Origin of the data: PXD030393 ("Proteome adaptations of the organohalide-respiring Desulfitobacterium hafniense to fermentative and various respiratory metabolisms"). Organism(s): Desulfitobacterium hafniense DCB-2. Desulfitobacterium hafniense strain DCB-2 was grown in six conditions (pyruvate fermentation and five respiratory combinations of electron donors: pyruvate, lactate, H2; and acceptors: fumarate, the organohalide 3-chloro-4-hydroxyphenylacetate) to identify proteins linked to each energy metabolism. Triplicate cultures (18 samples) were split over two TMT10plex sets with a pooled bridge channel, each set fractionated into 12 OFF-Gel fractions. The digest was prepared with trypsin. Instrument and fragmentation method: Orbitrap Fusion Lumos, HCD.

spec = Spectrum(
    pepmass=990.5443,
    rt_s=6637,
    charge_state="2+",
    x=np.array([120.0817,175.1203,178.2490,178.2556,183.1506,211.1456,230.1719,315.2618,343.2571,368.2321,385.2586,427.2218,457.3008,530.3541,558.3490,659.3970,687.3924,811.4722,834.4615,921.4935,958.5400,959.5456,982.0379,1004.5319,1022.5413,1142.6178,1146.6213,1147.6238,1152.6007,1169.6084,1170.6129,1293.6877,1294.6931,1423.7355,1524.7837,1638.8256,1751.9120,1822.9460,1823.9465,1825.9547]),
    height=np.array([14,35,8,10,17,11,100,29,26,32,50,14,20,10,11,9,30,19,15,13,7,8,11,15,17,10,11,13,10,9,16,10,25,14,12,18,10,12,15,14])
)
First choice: [TMT6plex]-LNTEFSTFPSLEPIR
Est. probability: 0.99
PTMs: a TMT 6/10/11-plex tag on the N-terminus
Elemental formula: C88[13C]4H143N20[15N]O27
Calculated mass: 1979.0567 Da
Error: +8.8 ppm
Share of listed intensity explained: 76%
Source protein: Chromosome segregation ATPase-like protein (Dhaf_2035, B8FRF7)
Position in protein: 773-787
Protein's organism: Desulfitobacterium hafniense
Precursor neutral mass: 1979.074 Da
Identified fragments:
- Imm-F, 120.0817
- y1, 175.1203
- int(PI-28), 183.1506
- int(PI), 211.1456
- intact tag, 230.1719
- a1, 315.2618
- b1, 343.2571
- y3-17, 368.2321
- y3, 385.2586
- int(PSLE), 427.2218
- b2, 457.3008
- a3, 530.3541
- b3, 558.3490
- a4, 659.3970
- b4, 687.3924
- y7, 811.4722
- b5, 834.4615
- b6, 921.4935
- y8, 958.5400
- y8 13C, 959.5456
- parent-17(2+), 982.0379
- b7-18, 1004.5319
- b7, 1022.5413
- y10, 1146.6213
- y10 13C, 1147.6238
- b8, 1169.6084
- y11, 1293.6877